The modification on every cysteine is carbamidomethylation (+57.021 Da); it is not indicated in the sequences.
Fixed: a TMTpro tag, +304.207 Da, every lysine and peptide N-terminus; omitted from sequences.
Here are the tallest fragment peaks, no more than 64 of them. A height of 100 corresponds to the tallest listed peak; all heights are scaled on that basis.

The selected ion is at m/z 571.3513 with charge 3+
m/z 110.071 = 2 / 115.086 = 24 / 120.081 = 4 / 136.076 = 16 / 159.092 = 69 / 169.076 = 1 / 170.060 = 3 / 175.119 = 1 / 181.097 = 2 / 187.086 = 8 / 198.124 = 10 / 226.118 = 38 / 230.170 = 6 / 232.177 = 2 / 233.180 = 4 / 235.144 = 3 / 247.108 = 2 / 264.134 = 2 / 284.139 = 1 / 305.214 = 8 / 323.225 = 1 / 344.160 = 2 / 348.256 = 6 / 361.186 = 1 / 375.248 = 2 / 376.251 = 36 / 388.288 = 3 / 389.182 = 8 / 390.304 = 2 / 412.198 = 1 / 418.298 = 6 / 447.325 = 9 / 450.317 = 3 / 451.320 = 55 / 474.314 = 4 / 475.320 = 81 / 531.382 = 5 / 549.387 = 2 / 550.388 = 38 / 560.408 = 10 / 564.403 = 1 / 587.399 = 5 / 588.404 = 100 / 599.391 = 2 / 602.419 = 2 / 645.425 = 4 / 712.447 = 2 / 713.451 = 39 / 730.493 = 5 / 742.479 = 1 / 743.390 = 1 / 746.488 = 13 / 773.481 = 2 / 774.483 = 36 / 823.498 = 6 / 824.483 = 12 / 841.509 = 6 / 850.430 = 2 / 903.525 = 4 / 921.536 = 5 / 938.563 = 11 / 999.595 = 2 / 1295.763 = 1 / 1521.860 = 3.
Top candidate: AVIWPQYVK
Probability correct: 0.99
PTMs: only the fixed ones; Calculated mass: 1711.0318 Da; Share of listed intensity explained: 83%; Backbone bonds with an ion: 8 of 8; Neutral mass: 1711.032 Da; Stretches of unproven order: none
Explained peaks: 136.076 (Imm-Y) | 159.092 (Imm-W) | 198.124 (int(PQ-CO)) | 226.118 (int(PQ)) | 284.139 (int(WP)) | 305.214 (cleaved tag) | 348.256 (a1) | 376.251 (b1) | 389.182 (int(PQY)) | 412.198 (int(WPQ)) | 447.325 (a2) | 451.320 (y1) | 475.320 (b2) | 550.388 (y2) | 560.408 (a3) | 588.404 (b3) | 713.451 (y3) | 746.488 (a4) | 774.483 (b4) | 823.498 (y4-H2O) | 824.483 (y4-NH3) | 841.509 (y4) | 921.536 (y5-NH3) | 938.563 (y5) | 999.595 (b6)

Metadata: The biological source of the sample is Rattus norvegicus. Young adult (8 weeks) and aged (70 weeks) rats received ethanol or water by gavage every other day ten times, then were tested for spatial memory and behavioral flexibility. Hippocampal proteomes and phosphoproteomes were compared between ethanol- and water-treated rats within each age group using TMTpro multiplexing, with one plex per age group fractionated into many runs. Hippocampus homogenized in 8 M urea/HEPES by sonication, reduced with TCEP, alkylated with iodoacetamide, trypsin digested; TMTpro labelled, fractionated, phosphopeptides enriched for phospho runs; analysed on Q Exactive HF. Recorded for this sample: material: hippocampus; time: aged (70 weeks old at start); tmt mix: ethanol gavage and water gavage rats; fraction: 21. The peptides come from proteins digested with trypsin. Data acquired on Q Exactive HF.